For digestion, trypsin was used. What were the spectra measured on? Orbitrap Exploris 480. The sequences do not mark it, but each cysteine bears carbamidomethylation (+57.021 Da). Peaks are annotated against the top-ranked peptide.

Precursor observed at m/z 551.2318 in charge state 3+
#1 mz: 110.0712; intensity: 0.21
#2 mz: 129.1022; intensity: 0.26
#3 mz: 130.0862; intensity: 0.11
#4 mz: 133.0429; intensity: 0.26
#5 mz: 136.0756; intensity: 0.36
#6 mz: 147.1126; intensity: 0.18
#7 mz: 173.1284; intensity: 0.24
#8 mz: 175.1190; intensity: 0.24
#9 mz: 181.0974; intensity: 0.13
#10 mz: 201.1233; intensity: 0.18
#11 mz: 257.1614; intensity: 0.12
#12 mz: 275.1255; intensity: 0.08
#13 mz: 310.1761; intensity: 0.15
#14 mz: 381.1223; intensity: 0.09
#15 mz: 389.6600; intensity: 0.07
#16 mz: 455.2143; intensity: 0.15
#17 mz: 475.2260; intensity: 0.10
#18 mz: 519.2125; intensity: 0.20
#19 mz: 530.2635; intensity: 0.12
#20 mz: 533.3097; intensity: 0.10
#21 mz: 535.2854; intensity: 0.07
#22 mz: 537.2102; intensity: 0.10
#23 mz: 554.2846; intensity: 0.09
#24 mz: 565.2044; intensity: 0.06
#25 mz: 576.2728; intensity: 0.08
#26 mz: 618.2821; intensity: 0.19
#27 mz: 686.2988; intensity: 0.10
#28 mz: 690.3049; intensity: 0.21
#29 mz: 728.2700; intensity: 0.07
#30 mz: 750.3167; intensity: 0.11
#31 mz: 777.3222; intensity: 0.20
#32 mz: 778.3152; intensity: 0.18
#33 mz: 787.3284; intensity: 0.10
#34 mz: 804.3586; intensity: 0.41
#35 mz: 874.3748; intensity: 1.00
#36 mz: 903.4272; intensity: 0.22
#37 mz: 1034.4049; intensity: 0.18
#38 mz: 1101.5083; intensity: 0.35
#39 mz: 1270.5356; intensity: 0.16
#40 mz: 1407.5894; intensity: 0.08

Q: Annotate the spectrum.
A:
mz,ion
874.3748,y7
136.0756,immonium Y
133.0429,immonium C(cam)
129.1022,y1-H2O
110.0712,immonium H
777.3222,y6
519.2125,b4
618.2821,b5
1034.4049,y8
147.1126,y1
778.3152,b6
1270.5356,y10
310.1761,y2
455.2143,b4-CH4SO
181.0974,b2-CH4SO
530.2635,y4
130.0862,y1-NH3
750.3167,a6
554.2846,b5-CH4SO
381.1223,CGY internal
1407.5894,y11
275.1255,HH internal
728.2700,PSCGYY internal
389.6600,b6++
565.2044,PSCGY internal

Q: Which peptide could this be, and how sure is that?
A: M[+15.9949]PHHVCPSCGYYK, 0.99

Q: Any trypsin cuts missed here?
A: Count: 0.

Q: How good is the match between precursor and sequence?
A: Calculation gives m/z 551.2320, hence an error of -0.3 ppm.

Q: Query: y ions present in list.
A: y1, y2, y4, y6, y7, y8, y10 and y11.

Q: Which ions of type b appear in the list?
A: b4, b5 and b6.